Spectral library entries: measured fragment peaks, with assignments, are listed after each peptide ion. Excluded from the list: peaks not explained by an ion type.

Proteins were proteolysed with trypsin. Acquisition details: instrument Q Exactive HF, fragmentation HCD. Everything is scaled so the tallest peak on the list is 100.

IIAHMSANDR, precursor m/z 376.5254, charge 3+
BEGIN PEAKS
693.298 = 100 y6
110.072 = 67 imm H
562.257 = 66 y5
415.682 = 59 y7(2+)
209.103 = 52 internal AH
175.119 = 31 y1
199.180 = 22 a2
322.187 = 20 internal IAH
451.200 = 18 y8(2+)
181.108 = 16 internal AH-28
269.106 = 13 internal HM
830.356 = 11 y7
507.743 = 9 y9(2+)
475.225 = 9 y4
340.143 = 9 internal AHM
404.188 = 6 y3
157.134 = 5 internal IA-28
406.677 = 5 y7-18(2+)
158.092 = 4 y1-17
676.273 = 4 y6-17
675.288 = 4 y6-18
387.160 = 4 y3-17
104.053 = 3 imm M
241.111 = 3 internal HM-28
901.397 = 3 y8
273.119 = 3 y2-17
544.246 = 3 y5-18
545.230 = 3 y5-17
185.128 = 2 internal IA
112.087 = 2 imm R-17
290.146 = 2 y2
442.195 = 2 y8-18(2+)
427.176 = 2 internal AHMS
227.175 = 2 b2
453.228 = 2 internal IAHM
END PEAKS
Probability: 0.99

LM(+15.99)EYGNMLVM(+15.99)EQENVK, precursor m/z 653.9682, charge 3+
BEGIN PEAKS
893.403 = 100 y7
829.403 = 97 y7-64
724.295 = 84 b6
855.336 = 82 b7
746.368 = 79 y6
992.470 = 68 y8
147.112 = 61 y1
928.474 = 60 y8-64
104.053 = 57 imm M
360.224 = 42 y3
838.309 = 38 b7-17
130.086 = 35 y1-17
261.126 = 32 b2
617.323 = 31 y5
390.170 = 29 b3
129.102 = 29 y1-18
136.075 = 28 imm Y
791.338 = 26 b7-64
489.268 = 25 y4
707.269 = 23 b6-17
277.085 = 23 internal M(+15.99)E
600.299 = 22 y5-17
968.421 = 19 b8
1041.552 = 18 y9-64
728.360 = 17 y6-18
246.181 = 17 y2
197.128 = 16 b2-64
553.232 = 15 b4
372.152 = 15 internal QEN
471.219 = 14 internal QENV
1105.551 = 14 y9
END PEAKS
Probability: 0.99

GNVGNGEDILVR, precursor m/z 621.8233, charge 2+
BEGIN PEAKS
972.511 = 100 y9
172.072 = 80 b2
801.447 = 44 y7
155.045 = 32 b2-17
915.490 = 28 y8
175.119 = 27 y1
500.356 = 23 y4
615.383 = 22 y5
387.271 = 16 y3
955.486 = 14 y9-17
744.425 = 12 y6
274.187 = 11 y2
271.140 = 10 b3
898.465 = 8 y8-17
1071.585 = 8 y10
129.103 = 7 internal VG-28
144.077 = 7 a2
311.135 = 7 b4-17
425.178 = 5 b5-17
254.113 = 5 b3-17
157.097 = 5 internal VG
186.124 = 5 internal NV-28
158.092 = 3 y1-17
245.077 = 3 internal ED
214.119 = 3 internal NV
229.093 = 3 internal GNG
613.317 = 3 precursor-17(2+)
370.244 = 3 y3-17
954.500 = 3 y9-18
END PEAKS
Probability: 0.99